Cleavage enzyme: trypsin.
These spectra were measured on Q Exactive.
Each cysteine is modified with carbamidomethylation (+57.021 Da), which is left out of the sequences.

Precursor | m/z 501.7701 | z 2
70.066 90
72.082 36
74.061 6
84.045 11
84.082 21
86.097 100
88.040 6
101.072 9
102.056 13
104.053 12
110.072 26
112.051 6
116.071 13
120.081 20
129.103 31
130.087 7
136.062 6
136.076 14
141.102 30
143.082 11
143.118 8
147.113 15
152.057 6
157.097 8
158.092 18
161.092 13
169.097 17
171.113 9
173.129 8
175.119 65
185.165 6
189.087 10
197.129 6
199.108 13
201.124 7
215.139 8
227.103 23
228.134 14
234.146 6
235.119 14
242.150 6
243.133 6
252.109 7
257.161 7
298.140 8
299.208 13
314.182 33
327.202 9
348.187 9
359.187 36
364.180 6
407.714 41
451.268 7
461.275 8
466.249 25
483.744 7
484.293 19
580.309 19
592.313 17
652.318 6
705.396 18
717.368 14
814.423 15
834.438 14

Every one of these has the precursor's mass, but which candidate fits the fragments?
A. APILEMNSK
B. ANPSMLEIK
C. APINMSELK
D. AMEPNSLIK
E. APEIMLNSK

E, peptide APEIMLNSK.

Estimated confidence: 99%
Matched peaks: 147.11 is y1, 234.15 is y2, 348.19 is y3, 461.28 is y4, 592.31 is y5, 705.40 is y6, 834.44 is y7, 466.25 is y8++, 169.10 is b2, 298.14 is b3, 129.10 is y1-H2O, 130.09 is y1-NH3, 141.10 is a2, 70.07 is immonium P, 84.05 is immonium E-H2O, 84.08 is immonium K-NH3, 86.10 is immonium L/I, 102.06 is immonium E, 104.05 is immonium M